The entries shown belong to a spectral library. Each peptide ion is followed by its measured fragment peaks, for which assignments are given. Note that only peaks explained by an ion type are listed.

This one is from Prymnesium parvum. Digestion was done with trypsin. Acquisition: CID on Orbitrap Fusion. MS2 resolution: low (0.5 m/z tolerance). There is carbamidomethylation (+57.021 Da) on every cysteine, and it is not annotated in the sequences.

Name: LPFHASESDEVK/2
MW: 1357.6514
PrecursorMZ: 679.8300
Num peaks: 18
246.1 162 y2
375.3 76 y3
495.3 299 b4
501.3 126 y9²⁺
557.3 88 b10²⁺
566.2 138 b5
574.7 414 y10²⁺
577.2 116 y5
623.4 449 y11²⁺
670.8 999 parent-H2O²⁺
793.5 335 y7
864.4 625 y8
984.4 171 b9
1001.5 285 y9
1085.5 131 a10
1113.5 490 b10
1148.6 292 y10
1212.5 165 b11
Estimated confidence: 0.99

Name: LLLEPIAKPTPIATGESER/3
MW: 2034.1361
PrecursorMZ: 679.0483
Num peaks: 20
199.1 73 a2
227.2 136 b2
340.3 129 b3
391.2 44 y3
441.3 94 a4
469.3 400 b4
470.3 62 b4 M+1
480.2 147 y9²⁺
577.3 144 y5
579.3 41 y11²⁺
603.7 65 y17³⁺
661.4 83 b6-H2O or y6-NH3
749.3 98 y7
775.0 116 y15-H2O²⁺
783.9 999 y15²⁺
848.4 211 y16²⁺
905.1 369 y17²⁺
959.4 52 y9
975.6 115 b9
1076.7 80 b10
Estimated confidence: 0.99